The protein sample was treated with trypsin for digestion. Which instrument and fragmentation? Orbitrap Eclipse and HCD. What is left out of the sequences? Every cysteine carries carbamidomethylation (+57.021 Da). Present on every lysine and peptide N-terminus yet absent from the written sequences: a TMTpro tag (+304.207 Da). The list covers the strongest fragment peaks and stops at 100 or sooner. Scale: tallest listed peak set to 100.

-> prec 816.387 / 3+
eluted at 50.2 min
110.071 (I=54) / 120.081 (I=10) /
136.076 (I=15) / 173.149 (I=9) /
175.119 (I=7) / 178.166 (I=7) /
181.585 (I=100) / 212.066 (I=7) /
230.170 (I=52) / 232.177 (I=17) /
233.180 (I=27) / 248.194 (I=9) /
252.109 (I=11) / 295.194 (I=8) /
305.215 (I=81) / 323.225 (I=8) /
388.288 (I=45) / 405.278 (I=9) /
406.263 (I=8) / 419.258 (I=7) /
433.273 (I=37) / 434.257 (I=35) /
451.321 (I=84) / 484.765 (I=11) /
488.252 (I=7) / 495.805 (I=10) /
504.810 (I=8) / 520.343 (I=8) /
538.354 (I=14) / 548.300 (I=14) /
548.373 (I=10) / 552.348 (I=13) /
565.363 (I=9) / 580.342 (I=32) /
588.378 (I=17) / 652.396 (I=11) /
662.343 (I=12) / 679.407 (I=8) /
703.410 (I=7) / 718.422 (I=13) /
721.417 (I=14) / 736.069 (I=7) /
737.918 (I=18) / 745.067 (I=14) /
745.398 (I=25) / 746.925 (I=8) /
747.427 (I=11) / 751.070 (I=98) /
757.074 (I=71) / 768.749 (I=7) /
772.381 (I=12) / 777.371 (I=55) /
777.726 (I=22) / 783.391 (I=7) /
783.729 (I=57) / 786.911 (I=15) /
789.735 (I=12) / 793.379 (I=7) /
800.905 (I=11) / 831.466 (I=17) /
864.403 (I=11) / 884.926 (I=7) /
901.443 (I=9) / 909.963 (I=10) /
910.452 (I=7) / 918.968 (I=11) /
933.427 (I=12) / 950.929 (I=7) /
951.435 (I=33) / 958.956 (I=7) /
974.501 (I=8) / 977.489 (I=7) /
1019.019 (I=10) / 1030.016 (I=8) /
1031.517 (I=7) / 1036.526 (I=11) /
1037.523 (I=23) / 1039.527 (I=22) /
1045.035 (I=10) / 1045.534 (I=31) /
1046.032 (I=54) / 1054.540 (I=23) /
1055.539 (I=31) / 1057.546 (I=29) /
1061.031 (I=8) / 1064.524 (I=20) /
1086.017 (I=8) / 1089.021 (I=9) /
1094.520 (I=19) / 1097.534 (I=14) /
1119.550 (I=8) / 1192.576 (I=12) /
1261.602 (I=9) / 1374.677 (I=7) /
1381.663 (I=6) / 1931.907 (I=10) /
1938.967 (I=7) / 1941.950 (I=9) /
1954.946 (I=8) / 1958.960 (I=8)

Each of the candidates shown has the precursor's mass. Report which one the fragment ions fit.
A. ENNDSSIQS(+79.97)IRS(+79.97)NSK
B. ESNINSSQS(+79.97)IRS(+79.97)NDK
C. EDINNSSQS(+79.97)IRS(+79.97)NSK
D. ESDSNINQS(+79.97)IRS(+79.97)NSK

Answer A: ENNDSSIQS(+79.97)IRS(+79.97)NSK. How many b and y ions does each candidate match? 12 for A, 3 for B, 8 for C and 7 for D.

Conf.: confident, 99%
Fragment assignments: 451.321 = y_1; 538.354 = y_2; 652.396 = y_3; 488.252 = y_5(2+); 434.257 = b_1; 548.300 = b_2; 662.343 = b_3; 777.371 = b_4; 864.403 = b_5; 951.435 = b_6; 1064.524 = b_7; 1192.576 = b_8; 520.343 = y_2-18; 721.417 = y_4-98; 495.805 = y_6-98(2+); 786.911 = y_11-98(2+); 901.443 = y_13-98(2+); 933.427 = b_6-18; 1261.602 = b_9-98; 1374.677 = b_10-98; 406.263 = a_1; 1036.526 = a_7; 783.729 = p-98(3+); 305.215 = whole tag